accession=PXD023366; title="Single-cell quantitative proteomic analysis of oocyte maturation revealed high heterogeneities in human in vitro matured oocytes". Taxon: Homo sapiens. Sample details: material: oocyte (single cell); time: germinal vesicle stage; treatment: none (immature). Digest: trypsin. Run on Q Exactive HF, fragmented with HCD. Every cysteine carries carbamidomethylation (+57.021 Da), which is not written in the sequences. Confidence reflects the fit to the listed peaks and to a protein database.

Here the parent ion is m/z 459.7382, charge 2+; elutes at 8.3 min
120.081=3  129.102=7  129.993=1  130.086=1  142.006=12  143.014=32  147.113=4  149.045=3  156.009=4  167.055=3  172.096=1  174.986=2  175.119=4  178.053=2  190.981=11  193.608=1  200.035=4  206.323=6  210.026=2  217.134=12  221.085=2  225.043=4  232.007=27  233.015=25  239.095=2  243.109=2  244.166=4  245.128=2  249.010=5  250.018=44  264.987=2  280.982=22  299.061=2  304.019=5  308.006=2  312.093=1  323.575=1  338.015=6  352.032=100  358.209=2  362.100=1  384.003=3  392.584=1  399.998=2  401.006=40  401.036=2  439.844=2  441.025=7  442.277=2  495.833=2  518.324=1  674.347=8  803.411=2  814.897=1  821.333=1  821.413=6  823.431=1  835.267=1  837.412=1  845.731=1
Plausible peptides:
- PFSTQNPK, 0.70
Precursor neutral mass: 917.462 Da
Assignments: [(120.081, "imm F"), (129.102, "y1-H2O"), (130.086, "y1-NH3"), (147.113, "y1"), (217.134, "a2"), (244.166, "y2"), (245.128, "b2"), (358.209, "y3"), (674.347, "y6"), (803.411, "y7-H2O"), (821.413, "y7")]